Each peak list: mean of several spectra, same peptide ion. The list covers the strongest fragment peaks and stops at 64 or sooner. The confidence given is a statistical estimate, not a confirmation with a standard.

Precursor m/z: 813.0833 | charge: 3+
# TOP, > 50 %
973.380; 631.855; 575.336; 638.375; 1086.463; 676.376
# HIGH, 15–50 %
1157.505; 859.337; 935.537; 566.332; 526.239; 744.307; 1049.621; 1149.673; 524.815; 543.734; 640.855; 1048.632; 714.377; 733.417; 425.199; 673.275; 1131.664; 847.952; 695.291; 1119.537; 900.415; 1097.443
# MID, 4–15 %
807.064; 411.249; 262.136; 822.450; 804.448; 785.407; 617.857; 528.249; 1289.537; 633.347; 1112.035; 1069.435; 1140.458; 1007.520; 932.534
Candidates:
1) AKPELVPSLLTMALNDAM(+15.99)TYDK - confident
Elemental formula: C107H177N25O35S2; Theoretical neutral mass: 2436.2280 Da; Explained intensity: 87%; Bond coverage: 15 of 21; Stretches of unproven order: A1-K2, P3-V6, P7-S8, D21-K22
Fragment matches: y2 262.14 | int PSLL 411.25 | y3 425.20 | b10^2 524.82 | y4 526.24 | y9^2 543.73 | b11-H2O^2 566.33 | b11^2 575.34 | b12-H2O^2 631.86 | b6 638.38 | b12^2 640.86 | y5 673.28 | b13^2 676.38 | y12^2 695.29 | y6 744.31 | b8-H2O 804.45 | precursor-H2O^3 807.06 | b8 822.45 | y7 859.34 | y16^2 900.42 | b9 935.54 | y8 973.38 | b10 1048.63 | b10 M+1 1049.62 | y9-NH3 1069.44 | y9 1086.46 | y20^2 1119.54 | b11-H2O 1131.66 | y10-NH3 1140.46 | b11 1149.67 | y10 1157.51

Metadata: The sample was taken from Zea mays. Fragmentation was done with CID.